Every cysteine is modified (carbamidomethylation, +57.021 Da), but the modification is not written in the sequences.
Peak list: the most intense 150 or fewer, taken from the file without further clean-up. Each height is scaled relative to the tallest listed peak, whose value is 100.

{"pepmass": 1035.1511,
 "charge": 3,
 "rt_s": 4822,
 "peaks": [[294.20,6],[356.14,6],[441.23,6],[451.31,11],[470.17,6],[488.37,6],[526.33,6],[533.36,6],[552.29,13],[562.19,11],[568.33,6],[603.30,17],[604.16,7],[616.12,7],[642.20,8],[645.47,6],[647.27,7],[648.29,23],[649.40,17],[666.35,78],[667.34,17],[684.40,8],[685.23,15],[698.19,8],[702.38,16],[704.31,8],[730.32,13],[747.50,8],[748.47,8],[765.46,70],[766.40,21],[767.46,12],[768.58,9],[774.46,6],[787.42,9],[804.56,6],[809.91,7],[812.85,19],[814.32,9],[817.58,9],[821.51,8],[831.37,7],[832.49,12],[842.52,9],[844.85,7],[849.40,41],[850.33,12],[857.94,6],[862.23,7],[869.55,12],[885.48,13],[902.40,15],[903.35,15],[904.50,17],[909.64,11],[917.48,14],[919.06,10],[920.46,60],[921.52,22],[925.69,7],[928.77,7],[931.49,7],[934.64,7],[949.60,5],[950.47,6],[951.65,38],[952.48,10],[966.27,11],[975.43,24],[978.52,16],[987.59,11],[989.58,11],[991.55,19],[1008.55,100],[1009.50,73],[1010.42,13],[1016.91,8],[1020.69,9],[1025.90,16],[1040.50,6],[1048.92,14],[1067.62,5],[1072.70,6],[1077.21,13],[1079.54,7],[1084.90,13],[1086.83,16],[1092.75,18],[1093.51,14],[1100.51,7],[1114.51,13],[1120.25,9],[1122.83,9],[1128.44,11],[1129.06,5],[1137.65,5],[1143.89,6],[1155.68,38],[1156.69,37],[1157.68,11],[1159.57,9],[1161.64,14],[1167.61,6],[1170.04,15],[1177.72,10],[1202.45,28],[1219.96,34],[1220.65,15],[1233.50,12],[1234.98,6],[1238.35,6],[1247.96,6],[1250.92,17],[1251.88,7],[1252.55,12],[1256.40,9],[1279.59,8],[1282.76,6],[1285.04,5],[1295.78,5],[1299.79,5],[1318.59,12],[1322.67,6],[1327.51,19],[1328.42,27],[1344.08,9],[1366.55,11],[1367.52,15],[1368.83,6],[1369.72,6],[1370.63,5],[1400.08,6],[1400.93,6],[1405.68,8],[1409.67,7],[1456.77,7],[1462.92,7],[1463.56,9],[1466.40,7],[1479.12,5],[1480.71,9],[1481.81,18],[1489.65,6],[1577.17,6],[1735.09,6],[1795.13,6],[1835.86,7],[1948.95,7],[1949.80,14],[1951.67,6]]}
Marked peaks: {"451.31": "y3+ +YLR", "552.29": "y4+ +T", "666.35": "y5+ +N", "765.46": "y6+ +V", "951.65": "y7+ +W", "1008.55": "y8+ +G", "1155.68": "y9+ +F", "869.55": "y14++", "1092.75": "y18++", "603.30": "b6+", "702.38": "b7+ +V", "849.40": "b8+ +M(ox)", "920.46": "b9+ +A", "1366.55": "b13+", "1480.71": "b14+ +N", "1948.95": "b18+", "1077.21": "b20++ +FG", "1170.04": "b21++ +W", "1219.96": "b22++ +V", "747.50": "y6-H2O+", "1137.65": "y9-H2O+", "684.40": "b7-H2O+", "831.37": "b8-H2O+", "902.40": "b9-H2O+", "1233.50": "b12-H2O+", "844.85": "b16-H2O++", "909.64": "b17-H2O++", "991.55": "y8-NH3+ or y16-H2O++", "604.16": "b6+ isotope", "667.34": "y5+ isotope", "766.40": "y6+ isotope", "850.33": "b8+ isotope", "921.52": "b9+ isotope", "952.48": "y7+ isotope", "1009.50": "y8+ isotope"}
Sequence: SWGSNAVM(ox)APSFDNPEELFGWVNTYLR
Probability correct: 99%
Also possible: none in contention
Elemental formula: C141H199N35O43S
Precursor mass error: +4.3 ppm
Explained intensity: 43%
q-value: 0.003
Precursor neutral mass: 3102.431 Da

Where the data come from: The analysed material came from Cutibacterium granulosum DSM 20700. The digesting enzyme was trypsin. The instrument was Orbitrap Fusion Lumos, and the fragmentation method was CID. Fragment m/z values are accurate only to about 0.5.